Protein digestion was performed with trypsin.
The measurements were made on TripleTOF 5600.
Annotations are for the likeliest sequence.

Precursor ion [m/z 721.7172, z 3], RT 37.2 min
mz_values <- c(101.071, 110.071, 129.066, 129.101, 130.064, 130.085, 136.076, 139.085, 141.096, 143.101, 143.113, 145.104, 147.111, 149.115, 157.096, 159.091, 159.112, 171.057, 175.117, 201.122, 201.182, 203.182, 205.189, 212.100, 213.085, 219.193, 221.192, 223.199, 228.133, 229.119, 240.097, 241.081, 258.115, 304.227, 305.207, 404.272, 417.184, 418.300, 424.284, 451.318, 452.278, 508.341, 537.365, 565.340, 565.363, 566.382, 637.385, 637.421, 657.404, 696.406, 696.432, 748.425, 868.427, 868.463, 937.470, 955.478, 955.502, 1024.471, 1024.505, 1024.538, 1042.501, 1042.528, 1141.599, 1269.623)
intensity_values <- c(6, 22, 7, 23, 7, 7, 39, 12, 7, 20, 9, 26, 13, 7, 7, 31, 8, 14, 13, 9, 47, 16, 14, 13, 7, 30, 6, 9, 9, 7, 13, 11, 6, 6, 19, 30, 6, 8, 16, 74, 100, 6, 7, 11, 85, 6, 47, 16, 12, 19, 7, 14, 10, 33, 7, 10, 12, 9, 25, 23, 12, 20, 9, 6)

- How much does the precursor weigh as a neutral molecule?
  Neutral mass: 2162.130 Da; formula: (m/z − 1.00728) × 3.

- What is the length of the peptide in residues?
  The peptide is 13 residues long.

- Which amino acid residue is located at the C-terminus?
  K, lysine.

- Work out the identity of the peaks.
  451.318 → y(1)
452.278 → b(1)
565.363 → b(2)
696.406 → b(3)
868.463 → b(5)
955.478 → b(6)
1042.528 → b(7)
1141.599 → b(8)
1269.623 → b(9)
748.425 → y(3)-NH3
937.470 → b(6)-H2O
1024.505 → b(7)-H2O
424.284 → a(1)
537.365 → a(2)
101.071 → immonium Q
159.091 → immonium W

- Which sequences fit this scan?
  1. [+304.2054]-FIMGDSSVQEQWK[+304.2054] (99%)

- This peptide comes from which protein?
  Tyrosine-protein phosphatase non-receptor type (PTPN1, A0ABI7ZI89), residues 261 to 273.